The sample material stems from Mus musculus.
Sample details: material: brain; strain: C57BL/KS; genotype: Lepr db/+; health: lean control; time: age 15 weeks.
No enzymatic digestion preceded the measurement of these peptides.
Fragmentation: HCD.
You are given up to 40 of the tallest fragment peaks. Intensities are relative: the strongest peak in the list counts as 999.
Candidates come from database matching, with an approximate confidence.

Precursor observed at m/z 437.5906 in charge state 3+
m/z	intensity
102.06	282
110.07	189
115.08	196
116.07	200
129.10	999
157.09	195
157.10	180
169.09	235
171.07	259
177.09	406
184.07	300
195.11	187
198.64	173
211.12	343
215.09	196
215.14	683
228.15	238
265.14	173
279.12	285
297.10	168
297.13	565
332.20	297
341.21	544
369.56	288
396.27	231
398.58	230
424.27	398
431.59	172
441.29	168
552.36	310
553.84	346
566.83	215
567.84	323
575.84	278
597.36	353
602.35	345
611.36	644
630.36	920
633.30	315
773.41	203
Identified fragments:
imm. E	102.06
y2	177.09
b2-17	211.12
b2	228.15
b6-18^2+	332.20
b6^2+	341.21
a4	396.27
b4	424.27
p-18^3+	431.59
b5	552.36
b10^2+	567.84
b11-18^2+	602.35
b11^2+	611.36
y6	630.36
Leading candidate: ARPVKEPRSLSA (99%)
Modified residues: none | Molecular formula: C56H99N19O17 | Theoretical neutral mass: 1309.7466 Da | Precursor mass error: +2.5 ppm | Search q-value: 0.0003 | Taxon: Mus musculus | Measured neutral mass: 1309.750 Da | Order not fixed by the main ion series: A1-R2, P3-V4, P7-L10